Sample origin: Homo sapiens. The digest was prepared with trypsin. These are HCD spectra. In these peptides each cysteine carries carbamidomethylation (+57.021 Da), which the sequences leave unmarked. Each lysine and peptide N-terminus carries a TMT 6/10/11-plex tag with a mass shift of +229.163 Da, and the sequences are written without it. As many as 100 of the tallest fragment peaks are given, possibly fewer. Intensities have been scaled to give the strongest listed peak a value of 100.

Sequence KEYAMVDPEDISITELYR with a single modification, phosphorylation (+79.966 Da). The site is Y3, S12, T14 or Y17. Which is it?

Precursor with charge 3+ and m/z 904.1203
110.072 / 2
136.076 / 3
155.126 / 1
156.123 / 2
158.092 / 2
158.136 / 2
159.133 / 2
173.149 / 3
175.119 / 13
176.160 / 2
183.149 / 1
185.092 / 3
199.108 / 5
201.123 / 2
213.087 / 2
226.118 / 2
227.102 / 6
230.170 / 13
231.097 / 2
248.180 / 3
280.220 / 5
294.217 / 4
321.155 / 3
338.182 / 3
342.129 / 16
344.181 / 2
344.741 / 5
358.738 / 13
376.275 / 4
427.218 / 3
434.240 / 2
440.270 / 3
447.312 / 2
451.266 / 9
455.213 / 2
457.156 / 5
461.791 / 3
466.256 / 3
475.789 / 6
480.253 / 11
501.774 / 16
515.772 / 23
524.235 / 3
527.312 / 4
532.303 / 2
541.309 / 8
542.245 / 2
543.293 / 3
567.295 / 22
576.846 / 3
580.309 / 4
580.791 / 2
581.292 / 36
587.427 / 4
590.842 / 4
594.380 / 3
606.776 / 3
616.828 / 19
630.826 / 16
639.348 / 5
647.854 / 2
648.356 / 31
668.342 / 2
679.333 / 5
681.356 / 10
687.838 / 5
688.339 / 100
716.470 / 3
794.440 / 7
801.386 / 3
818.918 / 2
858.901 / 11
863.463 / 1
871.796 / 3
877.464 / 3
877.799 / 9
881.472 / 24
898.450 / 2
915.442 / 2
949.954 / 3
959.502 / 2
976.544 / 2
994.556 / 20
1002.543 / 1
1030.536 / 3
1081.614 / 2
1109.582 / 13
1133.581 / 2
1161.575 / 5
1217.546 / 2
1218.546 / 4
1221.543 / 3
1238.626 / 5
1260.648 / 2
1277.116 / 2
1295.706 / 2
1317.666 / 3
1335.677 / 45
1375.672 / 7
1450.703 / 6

Y3 accounts for b5(2+) at 581.292, b7(2+) at 688.339 and y11 at 1335.677, which S12 cannot do. Fits Y3, not T14: b5(2+) at 581.292, b7(2+) at 688.339 and y11 at 1335.677. A fit to b5(2+) at 581.292, b7(2+) at 688.339 and y11 at 1335.677 is obtained with Y3 and not with Y17. It is on Y3, making the peptide KEY[Phospho]AMVDPEDISITELYR.

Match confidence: firm
What each peak is: 175.119 y1, 338.182 y2, 451.266 y3, 580.309 y4, 681.356 y5, 794.440 y6, 881.472 y7, 994.556 y8, 1109.582 y9, 1238.626 y10, 1335.677 y11, 668.342 y11(2+), 1450.703 y12, 587.427 b1, 294.217 b1(2+), 716.470 b2, 358.738 b2(2+), 959.502 b3, 480.253 b3(2+), 1030.536 b4, 515.772 b4(2+), 1161.575 b5, 581.292 b5(2+), 1260.648 b6, 630.826 b6(2+), 1375.672 b7, 688.339 b7(2+), 801.386 b9(2+), 858.901 b10(2+), 915.442 b11(2+), 158.092 y1-NH3, 321.155 y2-NH3, 434.240 y3-NH3, 863.463 y7-H2O, 976.544 y8-H2O, 1317.666 y11-H2O, 679.333 b7-H2O(2+), 949.954 b12-H2O(2+), 1002.543 a4, 1133.581 a5, 898.450 parent-NH3(3+), 185.092 internal DP-CO, 199.108 internal PE-CO, 201.123 internal IS, 213.087 internal DP, 227.102 internal PE, 231.097 internal TE, 342.129 internal DPE, 344.181 internal ITE, 455.213 internal PEDI, 457.156 internal DPED, 542.245 internal PEDIS, 136.076 immonium Y, 230.170 intact tag